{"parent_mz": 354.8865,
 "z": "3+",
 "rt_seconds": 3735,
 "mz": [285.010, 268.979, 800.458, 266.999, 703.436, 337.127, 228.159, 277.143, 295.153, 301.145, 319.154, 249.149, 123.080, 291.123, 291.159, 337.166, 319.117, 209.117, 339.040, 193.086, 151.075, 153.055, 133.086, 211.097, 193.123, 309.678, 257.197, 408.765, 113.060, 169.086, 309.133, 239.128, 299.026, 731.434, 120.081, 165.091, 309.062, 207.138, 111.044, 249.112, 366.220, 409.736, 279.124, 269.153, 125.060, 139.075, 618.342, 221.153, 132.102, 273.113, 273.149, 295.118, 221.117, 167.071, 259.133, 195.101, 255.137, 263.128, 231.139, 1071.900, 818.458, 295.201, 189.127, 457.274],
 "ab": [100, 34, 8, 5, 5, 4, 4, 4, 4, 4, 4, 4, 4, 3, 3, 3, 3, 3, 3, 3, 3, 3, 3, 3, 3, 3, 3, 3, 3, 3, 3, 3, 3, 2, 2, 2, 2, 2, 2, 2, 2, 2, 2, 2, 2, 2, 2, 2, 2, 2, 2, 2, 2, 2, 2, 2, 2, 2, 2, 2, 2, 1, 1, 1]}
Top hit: ARRVTFSLL
Estimated confidence: less likely
Could also be: LNHPRISIL, less likely
Another sequence also explains some of the peaks.
Assigned peaks (best match): {"F immonium": 120.081, "y1+": 132.102, "b6++": 366.220, "b7++": 409.736, "b8-H2O++": 457.274, "a6+": 703.436, "b6+": 731.434, "b7-H2O+": 800.458, "b7+": 818.458}

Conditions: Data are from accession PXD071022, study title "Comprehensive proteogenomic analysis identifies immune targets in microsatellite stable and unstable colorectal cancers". Species sampled: Homo sapiens. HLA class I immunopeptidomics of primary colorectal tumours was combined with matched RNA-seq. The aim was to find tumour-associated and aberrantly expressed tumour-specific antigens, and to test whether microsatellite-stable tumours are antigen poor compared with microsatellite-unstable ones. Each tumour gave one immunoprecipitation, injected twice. The sample: material: primary tumor tissue (colon); clinical group: gastrointestinal stromal tumor; extract: HLA class I peptides (W6/32 immunoprecipitation). No enzymatic digestion preceded the measurement of these peptides. Data were collected on Orbitrap Ascend.